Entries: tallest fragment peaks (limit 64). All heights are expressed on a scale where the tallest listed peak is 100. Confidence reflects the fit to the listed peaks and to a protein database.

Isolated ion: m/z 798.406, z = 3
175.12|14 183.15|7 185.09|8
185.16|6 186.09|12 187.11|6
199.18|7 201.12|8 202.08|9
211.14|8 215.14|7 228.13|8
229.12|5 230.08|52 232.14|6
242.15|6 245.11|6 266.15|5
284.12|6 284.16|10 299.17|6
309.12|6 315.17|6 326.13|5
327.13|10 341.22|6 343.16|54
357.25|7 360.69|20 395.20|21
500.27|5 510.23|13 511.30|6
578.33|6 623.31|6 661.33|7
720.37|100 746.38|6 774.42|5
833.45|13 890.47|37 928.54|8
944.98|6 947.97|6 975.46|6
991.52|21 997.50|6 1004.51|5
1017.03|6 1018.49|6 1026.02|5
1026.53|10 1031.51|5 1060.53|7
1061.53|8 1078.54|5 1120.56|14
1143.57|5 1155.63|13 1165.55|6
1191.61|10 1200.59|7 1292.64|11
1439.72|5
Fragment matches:
- y1 +R, 175.12
- y2 +G, 232.14
- y3 +Y, 395.20
- y4 +D, 510.23
- y5 +I, 623.31
- y6 +P, 720.37
- y6^2+, 360.69
- y7 +L, 833.45
- y8 +G, 890.47
- y9 +T, 991.52
- y10 +E, 1120.56
- y12 +TA, 1292.64
- y13 +F, 1439.72
- y19^2+, 1026.02
- b2 +ND, 230.08
- b3 +I, 343.16
- y19-18^2+, 1017.03
- b3-17, 326.13
- a2, 202.08
- a3, 315.17
- internal IP-28, 183.15
- internal PS, 185.09
- internal SV, 187.11
- internal DI-28, 201.12
- internal IP, 211.14
- internal LN, 228.13
- internal DI, 229.12
- internal PSV-18, 266.15
- internal PSV, 284.16
- y19^2+ 13C, 1026.53
ID: NDIPSVLNTFTAETGLPIDYGR - 0.99
Calculated monoisotopic mass: 2392.1911 Da | Matched intensity: 68% | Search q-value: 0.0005 | Precursor neutral mass: 2392.196 Da | Residues whose order the peaks leave open: N1-D2, P4-T9, T11-A12

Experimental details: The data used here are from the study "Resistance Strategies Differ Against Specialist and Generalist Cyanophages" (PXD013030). Sample details: organism: Synechococcus; treatment: cyanophage infection. Proteins were proteolysed with trypsin. Instrument: Q Exactive; fragmentation: HCD.